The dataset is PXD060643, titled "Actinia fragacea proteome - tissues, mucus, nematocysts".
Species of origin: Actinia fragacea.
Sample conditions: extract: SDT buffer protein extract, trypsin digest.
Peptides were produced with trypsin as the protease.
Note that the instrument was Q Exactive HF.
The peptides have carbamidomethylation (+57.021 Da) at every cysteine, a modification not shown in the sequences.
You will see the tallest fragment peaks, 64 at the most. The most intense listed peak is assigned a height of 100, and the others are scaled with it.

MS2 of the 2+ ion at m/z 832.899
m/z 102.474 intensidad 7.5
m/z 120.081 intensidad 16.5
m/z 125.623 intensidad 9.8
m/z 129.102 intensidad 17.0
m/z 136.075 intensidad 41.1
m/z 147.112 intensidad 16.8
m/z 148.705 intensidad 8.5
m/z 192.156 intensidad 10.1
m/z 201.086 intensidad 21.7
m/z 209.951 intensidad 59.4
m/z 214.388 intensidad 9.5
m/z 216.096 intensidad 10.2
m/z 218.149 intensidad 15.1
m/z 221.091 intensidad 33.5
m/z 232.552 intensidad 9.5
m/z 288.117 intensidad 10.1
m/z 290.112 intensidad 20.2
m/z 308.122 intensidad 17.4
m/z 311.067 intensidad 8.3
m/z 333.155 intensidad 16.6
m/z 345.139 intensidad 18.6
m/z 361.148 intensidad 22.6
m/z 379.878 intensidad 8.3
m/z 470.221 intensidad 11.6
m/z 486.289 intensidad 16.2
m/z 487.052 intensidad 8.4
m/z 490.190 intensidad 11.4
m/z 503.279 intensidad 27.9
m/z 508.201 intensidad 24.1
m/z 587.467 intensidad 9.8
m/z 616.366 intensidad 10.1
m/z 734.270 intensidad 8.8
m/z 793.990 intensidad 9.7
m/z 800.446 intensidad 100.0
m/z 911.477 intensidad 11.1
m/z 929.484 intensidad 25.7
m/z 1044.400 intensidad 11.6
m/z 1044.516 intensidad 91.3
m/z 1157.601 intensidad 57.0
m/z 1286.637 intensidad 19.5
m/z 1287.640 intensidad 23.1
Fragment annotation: 147.112 = y1 +K, 218.149 = y2 +A, 503.279 = y5 +GDI, 616.366 = y6 +I, 800.446 = y8 +PS, 929.484 = y9 +E, 1044.516 = y10 +D, 1157.601 = y11 +I, 1286.637 = y12 +E, 221.091 = b2 +YG, 308.122 = b3 +S, 508.201 = b5 +AE, 129.102 = y1-18, 911.477 = y9-18, 290.112 = b3-18, 361.148 = b4-18, 490.190 = b5-18, 201.086 = int. AE, 216.096 = int. GSA, 288.117 = int. SAE, 345.139 = int. GSAE, 470.221 = int. PSIGD, 136.075 = Y immonium, 1287.640 = y12 isotope
Peptide: YGSAEIDEPSIGDIAK
Match probability: 90%
Matched intensity: 74%; Cleavages seen: 11 of 15; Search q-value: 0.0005; Observed mass: 1663.783 Da; Stretches of unproven order: Y1-G2, P9-S10, G12-I14